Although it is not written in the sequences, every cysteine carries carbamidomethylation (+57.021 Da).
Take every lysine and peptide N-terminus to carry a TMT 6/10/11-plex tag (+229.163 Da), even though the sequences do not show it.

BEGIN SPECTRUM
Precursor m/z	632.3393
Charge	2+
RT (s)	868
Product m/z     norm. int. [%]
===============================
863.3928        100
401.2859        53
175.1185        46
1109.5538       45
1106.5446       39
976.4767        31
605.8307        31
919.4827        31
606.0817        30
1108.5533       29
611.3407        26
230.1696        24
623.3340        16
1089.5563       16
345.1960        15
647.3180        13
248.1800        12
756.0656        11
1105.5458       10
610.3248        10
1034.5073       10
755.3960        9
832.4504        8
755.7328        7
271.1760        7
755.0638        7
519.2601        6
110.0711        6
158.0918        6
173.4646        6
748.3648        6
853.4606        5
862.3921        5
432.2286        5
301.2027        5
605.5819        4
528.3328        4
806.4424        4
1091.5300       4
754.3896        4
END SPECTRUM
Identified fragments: y1-NH3+ (158.0918) | y1+ (175.1185) | intact tag (230.1696) | y2-NH3+ (271.1760) | b1+ (345.1960) | y3+ (401.2859) | b2+ (432.2286) | b3+ (519.2601) | precursor-H2O++ (623.3340) | b4+ (647.3180) | b5+ (748.3648) | y7+ (832.4504) | b6+ (863.3928) | y8+ (919.4827) | b7+ (976.4767) | b8+ (1089.5563)
Match: DSSQTDLLR (0.99)
Precursor mass error: -2.3 ppm
Share of listed intensity explained: 54%
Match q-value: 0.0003
From protein: Multifunctional tryptophan biosynthesis protein (CTHT_0070860, G0SFH6)
Taxon: Chaetomium thermophilum
Observed mass: 1262.664 Da
Residues whose order the peaks leave open: none

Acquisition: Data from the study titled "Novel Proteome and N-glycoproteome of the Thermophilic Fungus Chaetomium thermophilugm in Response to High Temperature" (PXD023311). Taxon: Thermochaetoides thermophila. Conditions of this sample: strain: CGMCC 3.17990; material: mycelium; medium: CCM medium; time: 3 days growth; temperature: 30, 50 and 55 °C mixed in one TMT set; fraction: 7. Protein digestion was performed with trypsin. Instrument used: Q Exactive Plus. Fragmentation used: HCD.